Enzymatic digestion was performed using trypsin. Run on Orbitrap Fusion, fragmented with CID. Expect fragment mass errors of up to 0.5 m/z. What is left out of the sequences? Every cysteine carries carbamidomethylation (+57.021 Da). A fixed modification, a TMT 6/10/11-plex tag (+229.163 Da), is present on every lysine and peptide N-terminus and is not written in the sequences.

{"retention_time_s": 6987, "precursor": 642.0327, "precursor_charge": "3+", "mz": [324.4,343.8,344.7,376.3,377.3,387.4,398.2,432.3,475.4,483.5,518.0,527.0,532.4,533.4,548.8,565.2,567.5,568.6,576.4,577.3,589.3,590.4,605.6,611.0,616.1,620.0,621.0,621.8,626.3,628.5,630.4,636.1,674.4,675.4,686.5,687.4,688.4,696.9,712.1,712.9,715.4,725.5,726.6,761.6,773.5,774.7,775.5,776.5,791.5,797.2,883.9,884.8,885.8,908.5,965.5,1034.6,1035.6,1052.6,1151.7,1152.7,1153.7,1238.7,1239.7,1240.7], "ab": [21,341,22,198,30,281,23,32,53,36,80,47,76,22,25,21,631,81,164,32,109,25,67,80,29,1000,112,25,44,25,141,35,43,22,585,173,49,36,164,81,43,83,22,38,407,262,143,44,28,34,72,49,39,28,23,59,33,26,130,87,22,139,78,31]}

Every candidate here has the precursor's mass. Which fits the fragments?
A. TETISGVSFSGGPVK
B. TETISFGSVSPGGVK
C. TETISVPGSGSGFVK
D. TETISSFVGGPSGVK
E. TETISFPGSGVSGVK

Choice B (TETISFGSVSPGGVK). Tally of matched b and y ions: 12 for A, 17 for B, 7 for C, 10 for D and 10 for E.

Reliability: firm, 99%
Explained peaks: y1 376.3, y2 475.4, y3 532.4, y4 589.3, y5 686.5, y5^2 343.8, y6 773.5, y6^2 387.4, b4 674.4, b5 761.6, b6 908.5, b7 965.5, b7^2 483.5, b8 1052.6, b8^2 527.0, b9 1151.7, b9^2 576.4, b10 1238.7, b10^2 620.0, b12^2 696.9, b13^2 725.5, b8-H2O 1034.6, b8-H2O^2 518.0, b9-H2O^2 567.5, b10-H2O^2 611.0, a2 432.3, y1 isotope 377.3, y4 isotope 590.4, b4 isotope 675.4, y5 isotope 687.4, y6 isotope 774.7, b8-H2O isotope 1035.6, b9 isotope 1152.7, b10 isotope 1239.7